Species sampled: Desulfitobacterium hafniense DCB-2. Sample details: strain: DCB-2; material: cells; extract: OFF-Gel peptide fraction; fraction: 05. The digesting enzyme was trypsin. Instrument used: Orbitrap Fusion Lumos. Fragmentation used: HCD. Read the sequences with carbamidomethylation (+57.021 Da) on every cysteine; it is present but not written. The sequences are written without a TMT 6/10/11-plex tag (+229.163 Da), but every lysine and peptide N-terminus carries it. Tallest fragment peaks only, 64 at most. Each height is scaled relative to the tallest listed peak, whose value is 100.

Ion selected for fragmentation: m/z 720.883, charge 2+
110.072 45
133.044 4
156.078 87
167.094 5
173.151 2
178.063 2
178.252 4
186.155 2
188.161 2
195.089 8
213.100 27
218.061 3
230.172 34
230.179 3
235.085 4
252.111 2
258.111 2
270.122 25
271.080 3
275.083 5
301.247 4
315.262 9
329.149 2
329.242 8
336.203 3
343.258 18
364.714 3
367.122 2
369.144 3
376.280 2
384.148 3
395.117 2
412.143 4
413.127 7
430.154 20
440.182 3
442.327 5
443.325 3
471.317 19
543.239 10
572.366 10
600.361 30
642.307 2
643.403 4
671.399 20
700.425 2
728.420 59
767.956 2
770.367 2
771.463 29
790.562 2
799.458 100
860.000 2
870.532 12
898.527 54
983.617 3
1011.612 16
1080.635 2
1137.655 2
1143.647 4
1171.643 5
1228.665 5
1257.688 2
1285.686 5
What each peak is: 110.07 -> imm. H | 133.04 -> imm. C(cam) | 156.08 -> y1 | 195.09 -> y2-H2O | 213.10 -> y2 | 218.06 -> int CG | 230.17 -> intact tag | 252.11 -> y3-H2O | 258.11 -> int QE | 270.12 -> y3 | 275.08 -> int CGG | 315.26 -> a1 | 329.15 -> int QEA | 343.26 -> b1 | 412.14 -> y4-H2O | 430.15 -> y4 | 443.33 -> a2 | 471.32 -> b2 | 543.24 -> y5 | 572.37 -> a3 | 600.36 -> b3 | 642.31 -> y6 | 643.40 -> a4 | 671.40 -> b4 | 700.43 -> a5 | 728.42 -> b5 | 770.37 -> y8 | 771.46 -> a6 | 799.46 -> b6 | 870.53 -> a7 | 898.53 -> b7 | 983.62 -> a8 | 1011.61 -> b8 | 1143.65 -> a9 | 1171.64 -> b9 | 1228.67 -> b10 | 1257.69 -> a11 | 1285.69 -> b11
Peptide call: LQEAGAVLCGGH
Probability: 99%
Mods: only the fixed ones; Theoretical neutral mass: 1439.7394 Da; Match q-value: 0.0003; From protein: Selenide, water dikinase (selD, B8FWU2); Residues: 123-134; Taxon: Desulfitobacterium hafniense; Precursor neutral mass: 1439.751 Da; Peptide ends: one end was not made by the enzyme; Residues whose order the peaks leave open: none